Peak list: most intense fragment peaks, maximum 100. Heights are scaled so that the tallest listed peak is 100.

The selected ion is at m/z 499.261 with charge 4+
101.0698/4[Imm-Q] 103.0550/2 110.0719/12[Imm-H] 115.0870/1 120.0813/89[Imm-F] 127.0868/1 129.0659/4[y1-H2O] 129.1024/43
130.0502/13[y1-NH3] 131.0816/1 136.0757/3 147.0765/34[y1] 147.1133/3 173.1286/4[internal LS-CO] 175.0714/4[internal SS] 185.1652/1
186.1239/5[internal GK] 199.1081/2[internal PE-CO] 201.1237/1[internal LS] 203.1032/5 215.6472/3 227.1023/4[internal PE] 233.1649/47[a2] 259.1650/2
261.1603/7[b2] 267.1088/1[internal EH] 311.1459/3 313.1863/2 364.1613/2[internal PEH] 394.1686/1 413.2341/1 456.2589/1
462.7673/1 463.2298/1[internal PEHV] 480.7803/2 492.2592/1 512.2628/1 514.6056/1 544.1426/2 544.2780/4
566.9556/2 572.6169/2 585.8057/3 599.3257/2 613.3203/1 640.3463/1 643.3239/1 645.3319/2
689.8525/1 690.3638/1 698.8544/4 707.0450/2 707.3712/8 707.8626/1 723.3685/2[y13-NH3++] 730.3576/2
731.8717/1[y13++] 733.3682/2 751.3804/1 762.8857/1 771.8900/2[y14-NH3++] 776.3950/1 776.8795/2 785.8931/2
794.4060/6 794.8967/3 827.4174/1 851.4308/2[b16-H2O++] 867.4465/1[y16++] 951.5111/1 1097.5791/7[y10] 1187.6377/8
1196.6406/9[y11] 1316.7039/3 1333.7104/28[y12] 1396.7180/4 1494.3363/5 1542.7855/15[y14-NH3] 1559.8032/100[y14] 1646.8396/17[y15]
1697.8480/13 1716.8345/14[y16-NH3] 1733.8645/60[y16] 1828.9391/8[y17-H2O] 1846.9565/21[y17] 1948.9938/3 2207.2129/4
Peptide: FLSSPEHVNRPINGNGKQ (near certain)
PTMs: none
Formula: C86H136N28O27
Matched intensity: 74%
Backbone bonds with an ion: 9 of 17
Residues whose order the peaks leave open: N9-K17

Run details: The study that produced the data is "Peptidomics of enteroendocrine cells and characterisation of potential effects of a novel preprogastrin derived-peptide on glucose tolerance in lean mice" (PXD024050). Organism(s): Mus musculus. The analysis was done without digesting the sample with a protease. For these measurements the instrument was Q Exactive.